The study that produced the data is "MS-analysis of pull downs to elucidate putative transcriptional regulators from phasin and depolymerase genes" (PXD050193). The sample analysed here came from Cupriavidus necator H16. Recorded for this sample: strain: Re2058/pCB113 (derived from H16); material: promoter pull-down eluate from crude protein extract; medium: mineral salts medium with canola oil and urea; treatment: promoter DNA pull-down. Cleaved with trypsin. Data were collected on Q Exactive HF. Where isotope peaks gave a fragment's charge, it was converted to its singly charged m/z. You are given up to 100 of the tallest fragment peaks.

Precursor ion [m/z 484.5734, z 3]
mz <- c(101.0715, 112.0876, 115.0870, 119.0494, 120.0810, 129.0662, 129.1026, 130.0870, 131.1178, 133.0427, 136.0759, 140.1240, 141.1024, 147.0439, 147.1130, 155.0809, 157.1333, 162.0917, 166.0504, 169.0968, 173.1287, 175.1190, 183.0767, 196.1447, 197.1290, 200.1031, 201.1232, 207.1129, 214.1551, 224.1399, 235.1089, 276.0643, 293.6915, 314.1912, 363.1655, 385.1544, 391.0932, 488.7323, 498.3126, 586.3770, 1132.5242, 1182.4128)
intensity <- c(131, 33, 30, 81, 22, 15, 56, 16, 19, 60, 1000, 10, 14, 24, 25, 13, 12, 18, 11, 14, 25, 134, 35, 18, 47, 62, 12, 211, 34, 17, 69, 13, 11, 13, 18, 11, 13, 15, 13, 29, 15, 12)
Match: YAQLC[+57.0215]DDAALRR
ID confidence: 0.90
Runners-up: none in contention
Modified residues: carbamidomethylation on C5; Calculated monoisotopic mass: 1450.6987 Da; Bond coverage: 5 of 11; Protein: Phosphoenolpyruvate carboxylase (ppc, Q0K7M4); Species: Cupriavidus necator; Measured neutral mass: 1450.698 Da; Order not shown by the fragments: Y1-A2, C5-D7, A8-R11
Peak labels: {"175.1190": "y1+", "586.3770": "y5+", "293.6915": "y5++", "488.7323": "y8++", "235.1089": "b2+", "363.1655": "b3+", "314.1912": "y2-NH3+", "498.3126": "y4-NH3+", "207.1129": "a2+", "200.1031": "int AQ", "276.0643": "int C[+57.0215]D", "391.0932": "int C[+57.0215]DD", "101.0715": "imm(Q)", "112.0876": "imm(R-NH3)", "133.0427": "imm(C(cam))", "136.0759": "imm(Y)"}